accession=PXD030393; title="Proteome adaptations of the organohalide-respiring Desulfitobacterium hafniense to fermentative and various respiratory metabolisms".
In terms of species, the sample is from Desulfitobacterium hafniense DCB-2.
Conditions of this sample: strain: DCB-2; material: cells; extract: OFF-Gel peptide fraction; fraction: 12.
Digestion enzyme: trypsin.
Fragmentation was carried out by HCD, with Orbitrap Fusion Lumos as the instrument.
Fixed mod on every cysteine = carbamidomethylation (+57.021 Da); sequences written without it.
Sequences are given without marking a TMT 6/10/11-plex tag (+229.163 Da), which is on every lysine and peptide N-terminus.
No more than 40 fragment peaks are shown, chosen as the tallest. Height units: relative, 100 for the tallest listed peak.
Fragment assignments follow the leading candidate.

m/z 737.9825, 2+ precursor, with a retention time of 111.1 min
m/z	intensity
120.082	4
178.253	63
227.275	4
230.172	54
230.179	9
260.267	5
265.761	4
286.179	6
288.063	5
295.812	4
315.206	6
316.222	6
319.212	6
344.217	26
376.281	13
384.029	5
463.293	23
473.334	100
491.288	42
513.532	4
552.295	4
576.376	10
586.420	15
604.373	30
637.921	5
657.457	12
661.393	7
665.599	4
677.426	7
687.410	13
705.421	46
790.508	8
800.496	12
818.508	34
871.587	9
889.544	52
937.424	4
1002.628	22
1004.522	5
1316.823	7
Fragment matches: 120.08: imm. F | 230.17: intact tag | 286.18: TIA internal | 316.22: a1 | 344.22: b1 | 376.28: y1 | 463.29: a2 | 473.33: y2 | 491.29: b2 | 576.38: a3 | 586.42: y3 | 604.37: b3 | 657.46: y4 | 677.43: a4 | 687.41: b4-H2O | 705.42: b4 | 790.51: a5 | 800.50: b5-H2O | 818.51: b5 | 871.59: y6 | 889.54: b6 | 1002.63: b7
Likeliest peptide: NFLTIALPK
Certainty: firm, 99%
Modifications: only the fixed ones; Error: +12.2 ppm; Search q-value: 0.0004; Protein: ATP phosphoribosyltransferase (hisG, B8FP18); Location: 4-12; Taxon: Desulfitobacterium hafniense; Precursor neutral mass: 1473.950 Da; Residues the ladder does not order: none